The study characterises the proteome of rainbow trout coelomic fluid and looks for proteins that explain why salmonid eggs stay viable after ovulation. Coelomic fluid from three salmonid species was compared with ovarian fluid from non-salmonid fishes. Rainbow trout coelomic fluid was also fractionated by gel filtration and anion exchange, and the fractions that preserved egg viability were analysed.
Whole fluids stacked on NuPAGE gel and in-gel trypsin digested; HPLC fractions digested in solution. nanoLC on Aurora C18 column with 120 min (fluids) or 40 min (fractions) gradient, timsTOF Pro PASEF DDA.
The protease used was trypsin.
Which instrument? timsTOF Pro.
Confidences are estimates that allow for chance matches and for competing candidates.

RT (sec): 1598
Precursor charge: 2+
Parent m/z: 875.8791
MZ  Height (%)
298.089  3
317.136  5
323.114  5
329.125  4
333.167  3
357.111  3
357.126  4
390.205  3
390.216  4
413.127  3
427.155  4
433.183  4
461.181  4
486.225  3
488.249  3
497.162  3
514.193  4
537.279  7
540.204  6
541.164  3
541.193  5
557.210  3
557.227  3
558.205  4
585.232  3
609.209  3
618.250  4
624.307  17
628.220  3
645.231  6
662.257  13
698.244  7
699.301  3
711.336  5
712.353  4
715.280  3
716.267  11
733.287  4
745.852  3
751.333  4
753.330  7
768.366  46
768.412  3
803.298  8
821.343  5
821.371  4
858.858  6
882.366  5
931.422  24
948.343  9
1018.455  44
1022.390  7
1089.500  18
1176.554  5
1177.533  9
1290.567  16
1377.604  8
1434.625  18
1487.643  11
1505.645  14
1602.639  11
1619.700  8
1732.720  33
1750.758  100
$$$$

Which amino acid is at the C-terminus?
Arginine, written R.

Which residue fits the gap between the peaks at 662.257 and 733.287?
The gap comes to 71.030. The residue that fits is alanine (A), residue mass 71.037.

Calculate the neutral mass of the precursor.
1749.744 Da = 2 × (m/z − 1.00728).

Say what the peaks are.
b4-NH3 357.126 | y3 390.205 | a5 433.183 | b5 461.181 | y4 537.279 | b6-H2O 557.210 | b6-NH3 558.205 | y5 624.307 | b7-NH3 645.231 | b7 662.257 | y6 711.336 | b8-H2O 715.280 | b8-NH3 716.267 | b8 733.287 | y7-NH3 751.333 | y15 2+ 753.330 | y7 768.366 | b9-NH3 803.298 | y8 931.422 | y9 1018.455 | b11-H2O 1022.390 | y10 1089.500 | y12 1290.567 | y13 1377.604 | y14 1434.625 | y15-H2O 1487.643 | y15 1505.645 | y16 1619.700

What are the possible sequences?
MNAGSNSASYGSSFQSR, high, 99%

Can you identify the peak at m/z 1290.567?
The peak at m/z 1290.567 belongs to y12, i.e. the last 12 residues (NSASYGSSFQSR), charge 1+.

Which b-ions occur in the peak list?
b5, b7 and b8.

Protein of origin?
Ig-like domain-containing protein (A0A8D0D2Q6, Sander lucioperca), residues 71 to 87.